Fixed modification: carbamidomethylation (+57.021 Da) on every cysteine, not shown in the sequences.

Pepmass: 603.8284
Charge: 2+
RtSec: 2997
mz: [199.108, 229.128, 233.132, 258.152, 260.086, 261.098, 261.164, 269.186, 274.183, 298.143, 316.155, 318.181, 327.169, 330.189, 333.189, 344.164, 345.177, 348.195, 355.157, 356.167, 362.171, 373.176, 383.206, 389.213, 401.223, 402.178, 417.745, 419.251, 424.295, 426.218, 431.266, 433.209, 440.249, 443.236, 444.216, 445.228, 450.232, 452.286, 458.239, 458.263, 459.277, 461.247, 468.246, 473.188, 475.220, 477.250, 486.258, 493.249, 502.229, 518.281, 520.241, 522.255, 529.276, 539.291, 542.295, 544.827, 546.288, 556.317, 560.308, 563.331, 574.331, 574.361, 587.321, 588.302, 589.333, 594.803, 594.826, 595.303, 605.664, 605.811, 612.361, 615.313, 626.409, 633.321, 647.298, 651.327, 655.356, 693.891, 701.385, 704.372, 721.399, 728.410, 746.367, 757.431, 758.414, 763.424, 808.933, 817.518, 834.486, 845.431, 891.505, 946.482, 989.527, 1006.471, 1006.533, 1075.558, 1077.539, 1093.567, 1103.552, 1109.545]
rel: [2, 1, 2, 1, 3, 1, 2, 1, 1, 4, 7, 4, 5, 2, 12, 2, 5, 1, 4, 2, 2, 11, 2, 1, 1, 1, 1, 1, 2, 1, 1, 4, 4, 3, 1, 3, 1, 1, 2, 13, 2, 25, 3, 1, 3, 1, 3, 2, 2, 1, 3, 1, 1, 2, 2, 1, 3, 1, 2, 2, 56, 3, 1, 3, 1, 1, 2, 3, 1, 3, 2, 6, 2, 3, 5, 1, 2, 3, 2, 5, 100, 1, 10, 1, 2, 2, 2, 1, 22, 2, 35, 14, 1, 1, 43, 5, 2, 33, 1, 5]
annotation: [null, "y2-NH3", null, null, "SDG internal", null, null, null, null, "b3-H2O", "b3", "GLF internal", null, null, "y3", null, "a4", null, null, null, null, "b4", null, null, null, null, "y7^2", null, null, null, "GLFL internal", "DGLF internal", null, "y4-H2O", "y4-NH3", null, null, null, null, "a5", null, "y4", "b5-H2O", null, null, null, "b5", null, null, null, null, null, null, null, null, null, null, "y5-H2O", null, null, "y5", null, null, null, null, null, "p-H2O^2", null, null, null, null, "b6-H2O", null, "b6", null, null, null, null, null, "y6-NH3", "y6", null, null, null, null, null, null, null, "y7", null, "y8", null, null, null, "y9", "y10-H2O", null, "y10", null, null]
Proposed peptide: LSDGLFLQSAR, secure, 99%
Formula: C53H87N15O17
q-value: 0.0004
Measured neutral mass: 1205.642 Da

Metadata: The sample was taken from Adineta vaga. The sample: material: whole animal soluble protein extract. The protein sample was treated with trypsin for digestion. Acquisition instrument: timsTOF Pro.